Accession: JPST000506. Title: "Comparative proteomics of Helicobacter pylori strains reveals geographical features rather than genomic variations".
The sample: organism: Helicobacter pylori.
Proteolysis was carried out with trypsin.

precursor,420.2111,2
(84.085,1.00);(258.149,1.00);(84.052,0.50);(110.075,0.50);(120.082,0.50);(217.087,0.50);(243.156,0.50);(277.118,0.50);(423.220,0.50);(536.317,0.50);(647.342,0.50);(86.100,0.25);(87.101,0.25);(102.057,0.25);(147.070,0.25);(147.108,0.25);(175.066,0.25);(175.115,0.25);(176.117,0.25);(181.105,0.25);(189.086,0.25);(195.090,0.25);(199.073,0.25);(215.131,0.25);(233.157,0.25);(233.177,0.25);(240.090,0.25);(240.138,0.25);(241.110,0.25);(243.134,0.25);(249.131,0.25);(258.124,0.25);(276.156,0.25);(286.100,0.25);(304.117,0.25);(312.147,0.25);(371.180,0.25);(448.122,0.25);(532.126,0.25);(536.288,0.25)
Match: SSELFEK (0.99)
PTMs: none; Monoisotopic mass: 838.4072 Da; Error: +0.5 ppm; Share of listed intensity explained: 33%; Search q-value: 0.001
Peak labels: [(102.057, "imm. E"), (120.082, "imm. F"), (147.108, "y1"), (175.066, "b2"), (258.149, "y2-H2O"), (276.156, "y2"), (286.100, "b3-H2O"), (304.117, "b3"), (423.220, "y3"), (536.317, "y4"), (647.342, "y5-H2O")]